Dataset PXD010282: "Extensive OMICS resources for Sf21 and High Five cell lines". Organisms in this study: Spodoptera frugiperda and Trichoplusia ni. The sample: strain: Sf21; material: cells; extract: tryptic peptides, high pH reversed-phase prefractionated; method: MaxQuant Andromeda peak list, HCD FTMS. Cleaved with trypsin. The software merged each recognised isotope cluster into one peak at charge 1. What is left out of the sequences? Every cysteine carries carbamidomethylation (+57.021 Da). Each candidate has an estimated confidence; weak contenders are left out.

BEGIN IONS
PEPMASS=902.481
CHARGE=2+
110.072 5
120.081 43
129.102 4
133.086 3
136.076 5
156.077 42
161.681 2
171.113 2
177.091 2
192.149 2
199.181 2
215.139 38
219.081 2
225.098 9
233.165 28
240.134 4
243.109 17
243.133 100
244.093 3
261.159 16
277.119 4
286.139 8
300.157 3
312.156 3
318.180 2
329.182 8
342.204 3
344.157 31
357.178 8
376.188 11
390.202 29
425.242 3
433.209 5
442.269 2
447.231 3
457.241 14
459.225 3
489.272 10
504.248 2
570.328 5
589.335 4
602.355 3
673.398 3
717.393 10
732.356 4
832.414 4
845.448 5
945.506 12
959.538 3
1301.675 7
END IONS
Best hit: LEFLGDAILDFLITSH
ID confidence: 99%
Modifications: none
Molecular formula: C85H130N18O25
Explained intensity: 86%
Bonds covered: 11 of 15
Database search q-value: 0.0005
Cleavage: one end was not made by the enzyme
Assignments: y1 156.077, y2 243.109, y3 344.157, y4 457.241, y5 570.328, y6 717.393, y7 832.414, y8 945.506, y12 1301.675, b2 243.133, b3 390.202, y2-H2O 225.098, a2 215.139, internal LG 171.113, internal FL-CO 233.165, internal GDA 244.093, internal FL 261.159, internal EF 277.119, internal LGD 286.139, internal DAI 300.157, internal FLG 318.180, internal ILD 342.204, internal LGDA 357.178, internal LDF 376.188, internal FLGD 433.209, internal ILDF 489.272, immonium H 110.072, immonium F 120.081